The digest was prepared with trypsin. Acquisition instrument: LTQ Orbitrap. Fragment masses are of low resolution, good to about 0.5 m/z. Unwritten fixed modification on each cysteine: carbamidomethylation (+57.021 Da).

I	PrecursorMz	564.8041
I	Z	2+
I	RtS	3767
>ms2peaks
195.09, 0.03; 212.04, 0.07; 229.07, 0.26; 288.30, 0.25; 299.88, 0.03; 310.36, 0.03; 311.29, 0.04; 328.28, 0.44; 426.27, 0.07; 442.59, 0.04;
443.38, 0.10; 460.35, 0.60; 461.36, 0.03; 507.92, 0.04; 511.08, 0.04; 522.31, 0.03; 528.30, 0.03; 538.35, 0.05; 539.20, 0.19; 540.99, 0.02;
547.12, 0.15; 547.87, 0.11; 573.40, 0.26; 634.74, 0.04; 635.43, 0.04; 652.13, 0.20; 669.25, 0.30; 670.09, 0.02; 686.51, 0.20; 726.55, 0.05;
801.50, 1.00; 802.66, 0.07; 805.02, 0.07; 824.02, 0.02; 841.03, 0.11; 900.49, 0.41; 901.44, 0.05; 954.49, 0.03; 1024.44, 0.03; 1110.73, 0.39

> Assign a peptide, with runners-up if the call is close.
NNVDILGDLR
Probability correct: 0.99

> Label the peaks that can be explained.
212.04 is b2-NH3 | 229.07 is b2 | 288.30 is y2 | 310.36 is b3-H2O | 311.29 is b3-NH3 | 328.28 is b3 | 426.27 is b4-NH3 | 443.38 is b4 | 460.35 is y4 | 461.36 is y4 13C | 507.92 is y9^2 | 528.30 is a5 | 538.35 is b5-H2O | 539.20 is b5-NH3 | 573.40 is y5 | 669.25 is b6 | 670.09 is b6 13C | 686.51 is y6 | 726.55 is b7 | 801.50 is y7 | 802.66 is y7 13C | 900.49 is y8 | 901.44 is y8 13C | 954.49 is b9

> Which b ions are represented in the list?
b2, b3, b4, b6, b7 and b9.

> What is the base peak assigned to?
The annotation at m/z 801.50 is y7, which stands for the last 7 residues (DILGDLR), charge 1+.

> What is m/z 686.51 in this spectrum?
m/z 686.51 = y6; the last 6 residues (ILGDLR), charge 1+.